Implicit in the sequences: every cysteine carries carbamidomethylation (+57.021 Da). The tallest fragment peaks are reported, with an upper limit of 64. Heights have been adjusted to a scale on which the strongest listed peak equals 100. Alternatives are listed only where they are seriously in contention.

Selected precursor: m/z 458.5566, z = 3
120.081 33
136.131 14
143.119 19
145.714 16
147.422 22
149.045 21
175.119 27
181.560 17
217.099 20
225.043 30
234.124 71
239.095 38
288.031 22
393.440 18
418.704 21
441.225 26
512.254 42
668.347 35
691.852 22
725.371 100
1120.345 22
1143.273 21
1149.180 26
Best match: NFATSQGGVAHER (90%)
Molecular formula: C57H88N20O20
Monoisotopic mass: 1372.6484 Da
Matched intensity: 52%
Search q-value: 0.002
Protein match: NADH dehydrogenase [ubiquinone] 1 beta subcomplex subunit 9 (LOC113494176, A0A7E5VIU1)
Protein positions: 81-93
Residues the ladder does not order: N1-Q6, G8-V9, H11-E12
Peak annotations: 175.119 y1, 441.225 y3, 512.254 y4, 668.347 y6, 725.371 y7, 418.704 y8-NH3++, 234.124 a2, 120.081 imm. F

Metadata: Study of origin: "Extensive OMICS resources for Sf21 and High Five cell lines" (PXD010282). Species in the dataset: Spodoptera frugiperda and Trichoplusia ni. The protease used was trypsin. Fragment m/z values are singly charged equivalents where a charge could be assigned, and as recorded otherwise.